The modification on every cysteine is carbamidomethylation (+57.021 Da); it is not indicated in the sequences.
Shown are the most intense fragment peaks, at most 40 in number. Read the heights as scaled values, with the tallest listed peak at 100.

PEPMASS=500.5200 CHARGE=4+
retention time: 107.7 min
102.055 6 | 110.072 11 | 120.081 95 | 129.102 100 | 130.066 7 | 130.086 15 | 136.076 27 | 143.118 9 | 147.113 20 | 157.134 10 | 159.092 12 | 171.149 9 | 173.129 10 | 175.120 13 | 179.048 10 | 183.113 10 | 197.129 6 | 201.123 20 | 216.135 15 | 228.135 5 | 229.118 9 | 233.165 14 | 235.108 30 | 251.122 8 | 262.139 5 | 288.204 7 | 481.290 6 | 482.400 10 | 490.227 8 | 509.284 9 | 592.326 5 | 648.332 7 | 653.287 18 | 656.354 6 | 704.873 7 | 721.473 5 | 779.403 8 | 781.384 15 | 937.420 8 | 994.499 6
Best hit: IDFSKLTSLNVKYNNDK - high
Theoretical neutral mass: 1998.0422 Da
Precursor error: +4.3 ppm
Bonds covered: 9 of 16
Neutral mass: 1998.051 Da
Peak labels:
120.081 → immonium F
129.102 → y1-H2O
130.086 → y1-NH3
136.076 → immonium Y
147.113 → y1
201.123 → a2
216.135 → internal-SK
228.135 → internal-LN
229.118 → b2
235.108 → internal-FS
262.139 → y2
490.227 → y4
648.332 → y11²⁺
653.287 → y5
704.873 → y12²⁺
781.384 → y6
994.499 → y8

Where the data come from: Biological source: Homo sapiens. Enzymatic digestion was performed using trypsin. Peptides were fragmented with HCD.